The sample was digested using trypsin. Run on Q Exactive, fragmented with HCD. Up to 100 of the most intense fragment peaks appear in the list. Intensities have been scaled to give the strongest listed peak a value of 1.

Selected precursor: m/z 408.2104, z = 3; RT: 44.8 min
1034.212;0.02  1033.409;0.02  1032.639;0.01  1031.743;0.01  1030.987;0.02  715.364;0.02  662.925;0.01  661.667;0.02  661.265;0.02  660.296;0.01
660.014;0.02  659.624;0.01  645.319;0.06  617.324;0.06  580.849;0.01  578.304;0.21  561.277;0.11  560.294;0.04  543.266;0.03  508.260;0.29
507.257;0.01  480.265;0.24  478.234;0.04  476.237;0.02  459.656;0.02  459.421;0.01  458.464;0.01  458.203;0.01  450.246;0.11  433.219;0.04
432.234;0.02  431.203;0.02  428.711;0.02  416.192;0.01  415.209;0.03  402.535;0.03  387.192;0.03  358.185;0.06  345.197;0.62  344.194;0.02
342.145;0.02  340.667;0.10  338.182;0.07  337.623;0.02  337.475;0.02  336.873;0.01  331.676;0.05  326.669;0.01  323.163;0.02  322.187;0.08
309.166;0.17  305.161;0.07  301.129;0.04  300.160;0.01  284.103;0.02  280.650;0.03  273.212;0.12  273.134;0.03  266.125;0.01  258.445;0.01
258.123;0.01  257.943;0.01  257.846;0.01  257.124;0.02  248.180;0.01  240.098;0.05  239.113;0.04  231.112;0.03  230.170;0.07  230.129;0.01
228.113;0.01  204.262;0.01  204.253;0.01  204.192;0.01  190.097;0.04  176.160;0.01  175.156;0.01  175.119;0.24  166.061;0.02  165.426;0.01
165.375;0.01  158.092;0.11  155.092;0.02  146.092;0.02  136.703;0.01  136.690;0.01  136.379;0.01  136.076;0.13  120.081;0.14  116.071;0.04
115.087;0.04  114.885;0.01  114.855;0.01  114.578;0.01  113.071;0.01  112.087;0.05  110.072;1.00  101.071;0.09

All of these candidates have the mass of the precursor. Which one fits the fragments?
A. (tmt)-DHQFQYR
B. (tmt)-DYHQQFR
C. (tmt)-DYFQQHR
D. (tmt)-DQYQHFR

Option B. Count the b and y ions that match: 3 for A, 11 for B, 5 for C and 4 for D.

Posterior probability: 0.99
Matched peaks: y1+ +R (175.119), y2+ +F (322.187), y3+ +Q (450.246), y4+ +Q (578.304), y5+ +H (715.364), y5++ (358.185), b1+ +(tmt)-D (345.197), b2+ +Y (508.260), b3+ +H (645.319), b3++ (323.163), b4++ +Q (387.192), y1-NH3+ (158.092), y2-NH3+ (305.161), y3-H2O+ (432.234), y3-NH3+ (433.219), y4-H2O+ (560.294), y4-NH3+ (561.277), y6-NH3++ (431.203), a2+ (480.265), a3+ (617.324), parent-NH3+++ (402.535), int(QQ) (257.124), int(HQ) (266.125), int(YH-CO) (273.134), int(YH) (301.129), Q immonium (101.071), H immonium (110.072), R-NH3 immonium (112.087), F immonium (120.081), Y immonium (136.076), whole tag (230.170)